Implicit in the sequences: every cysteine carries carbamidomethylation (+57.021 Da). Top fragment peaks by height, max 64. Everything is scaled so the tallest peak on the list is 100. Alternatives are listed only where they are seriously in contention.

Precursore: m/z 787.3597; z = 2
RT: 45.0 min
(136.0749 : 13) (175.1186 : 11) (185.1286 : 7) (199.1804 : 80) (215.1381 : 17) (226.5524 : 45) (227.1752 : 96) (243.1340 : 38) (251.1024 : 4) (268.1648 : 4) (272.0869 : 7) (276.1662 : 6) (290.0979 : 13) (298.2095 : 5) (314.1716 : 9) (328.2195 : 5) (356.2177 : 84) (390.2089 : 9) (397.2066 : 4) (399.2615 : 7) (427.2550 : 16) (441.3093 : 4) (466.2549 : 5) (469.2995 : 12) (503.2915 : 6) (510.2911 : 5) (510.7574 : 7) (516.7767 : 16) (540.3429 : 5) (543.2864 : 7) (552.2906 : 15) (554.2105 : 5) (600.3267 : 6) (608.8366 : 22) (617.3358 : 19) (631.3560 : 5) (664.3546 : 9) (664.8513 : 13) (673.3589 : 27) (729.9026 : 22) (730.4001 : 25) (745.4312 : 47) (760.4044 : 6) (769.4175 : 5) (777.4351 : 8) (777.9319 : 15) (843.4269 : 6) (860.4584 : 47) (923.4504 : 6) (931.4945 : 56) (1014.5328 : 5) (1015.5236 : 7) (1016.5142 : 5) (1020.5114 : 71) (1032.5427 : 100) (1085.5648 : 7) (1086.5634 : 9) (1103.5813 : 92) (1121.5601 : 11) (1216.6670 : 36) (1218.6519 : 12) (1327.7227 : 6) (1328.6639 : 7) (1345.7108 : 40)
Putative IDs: {"SSDYTPYEQTLNR": 0.90}
Modified residues: none | Monoisotopic mass: 1572.7056 Da | Taxon: Fervidobacterium pennivorans | Stretches of unproven order: S1-D3, T10-N12
Assignments:
Y immonium	136.0749
y1	175.1186
b3-H2O	272.0869
b3	290.0979
y4	503.2915
y8++	510.7574
b5	554.2105
y5	631.3560
y6	760.4044
y7	923.4504
y8	1020.5114
y9	1121.5601

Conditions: Biological source: Fervidobacterium pennivorans DSM 9078. Experimental condition: strain: DSM 9078; genome: CP003260. The digest was prepared with trypsin. Instrument of acquisition: Orbitrap Exploris 480.